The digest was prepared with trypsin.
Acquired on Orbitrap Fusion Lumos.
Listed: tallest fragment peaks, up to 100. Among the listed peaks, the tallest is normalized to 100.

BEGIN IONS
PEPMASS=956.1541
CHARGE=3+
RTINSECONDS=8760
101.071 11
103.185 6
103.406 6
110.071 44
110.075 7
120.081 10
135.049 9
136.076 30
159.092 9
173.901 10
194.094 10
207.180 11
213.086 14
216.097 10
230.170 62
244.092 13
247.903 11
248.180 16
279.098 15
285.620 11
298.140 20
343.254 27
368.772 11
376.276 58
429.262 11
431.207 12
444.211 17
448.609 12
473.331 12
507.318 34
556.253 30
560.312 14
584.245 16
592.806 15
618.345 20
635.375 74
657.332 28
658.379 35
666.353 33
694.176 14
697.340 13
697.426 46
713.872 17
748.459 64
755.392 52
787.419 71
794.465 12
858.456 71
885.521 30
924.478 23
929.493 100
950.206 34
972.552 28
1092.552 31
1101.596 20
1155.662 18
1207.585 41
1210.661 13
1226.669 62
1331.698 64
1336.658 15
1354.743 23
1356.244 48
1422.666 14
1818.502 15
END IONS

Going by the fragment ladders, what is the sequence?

For the precursor at m/z 956.1541 in charge state 3+, the neutral mass is 2865.440 Da.

We read the y series from the C-terminus, starting from water plus a proton (19.018):
y1 376.276: +357.258 = K(+229.16)
y2 507.318: +131.042 = M
y3 635.375: +128.057 = Q
y4 748.459: +113.084 = L/I
y5 885.521: +137.062 = H
y6 972.552: +87.031 = S
y(n) 1331.698: +359.146 = an open gap
From the last y ion to the whole peptide (MH+): 1534.75 = an open gap

b series, N-terminal end first, starting from the mass of a proton (1.007):
b1 343.254: +342.247 = L/I with the terminal +229.16
b3 658.379: +315.125 = a gap (could be E + W, in either order)
b4 787.419: +129.040 = E
b5 858.456: +71.037 = A
b6 929.493: +71.037 = A
b7 1092.552: +163.059 = Y
b8 1207.585: +115.033 = D
b10 1422.666: +215.081 = a gap (could be N + T, or Q + S, in either order)

Across the two ladders, b 1422.666 to the complement of y 1331.698: 113.09 = L/I

These steps get as far as (tmt)-L[gap 315.125]EAAYD[gap 215.081]L[gap 359.146]SHLQMK(tmt), leaving the gaps open. Any L could be I.

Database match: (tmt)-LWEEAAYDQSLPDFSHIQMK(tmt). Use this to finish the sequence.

The gap of 315.125 is WE, calculated 315.122.
The gap of 215.081 is QS, calculated 215.091.
The gap of 359.146 is PDF, calculated 359.148.
Total: 2865.441 Da calculated, 2865.440 Da from the precursor.

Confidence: high
Explained peaks: 376.276 -> y1 +K(tmt); 507.318 -> y2 +M; 635.375 -> y3 +Q; 748.459 -> y4 +I; 885.521 -> y5 +H; 972.552 -> y6 +S; 560.312 -> y7++ +F; 1331.698 -> y9 +PD; 666.353 -> y9++; 343.254 -> b1 +(tmt)-L; 658.379 -> b3 +WE; 787.419 -> b4 +E; 858.456 -> b5 +A; 929.493 -> b6 +A; 1092.552 -> b7 +Y; 1207.585 -> b8 +D; 1422.666 -> b10 +QS; 618.345 -> y3-NH3; 213.086 -> internal PD; 216.097 -> internal QS; 244.092 -> internal DQ; 279.098 -> internal YD; 444.211 -> internal DQSL; 584.245 -> internal PDFSH; 101.071 -> immonium Q; 110.071 -> immonium H; 120.081 -> immonium F; 136.076 -> immonium Y; 159.092 -> immonium W; 230.170 -> intact tag